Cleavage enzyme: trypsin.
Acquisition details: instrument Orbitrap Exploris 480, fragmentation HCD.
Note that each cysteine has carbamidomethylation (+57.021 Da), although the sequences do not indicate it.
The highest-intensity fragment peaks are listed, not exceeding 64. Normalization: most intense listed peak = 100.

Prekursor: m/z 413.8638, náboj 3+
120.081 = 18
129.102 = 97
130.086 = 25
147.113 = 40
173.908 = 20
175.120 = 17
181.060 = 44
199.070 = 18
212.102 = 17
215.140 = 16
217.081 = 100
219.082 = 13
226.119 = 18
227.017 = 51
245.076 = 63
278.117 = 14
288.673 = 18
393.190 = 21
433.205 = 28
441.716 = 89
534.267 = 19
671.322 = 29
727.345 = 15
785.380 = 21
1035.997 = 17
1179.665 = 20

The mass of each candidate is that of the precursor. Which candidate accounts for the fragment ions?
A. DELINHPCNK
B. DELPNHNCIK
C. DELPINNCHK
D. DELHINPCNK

B.

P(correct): 0.99
Explained peaks: 147.113 = y_1 +K, 534.267 = y_4 +NCI, 671.322 = y_5 +H, 785.380 = y_6 +N, 393.190 = y_6^2, 441.716 = y_7^2 +P, 245.076 = b_2 +DE, 129.102 = y_1-H2O, 130.086 = y_1-NH3, 433.205 = y_7-NH3^2, 217.081 = a_2, 212.102 = internal-PN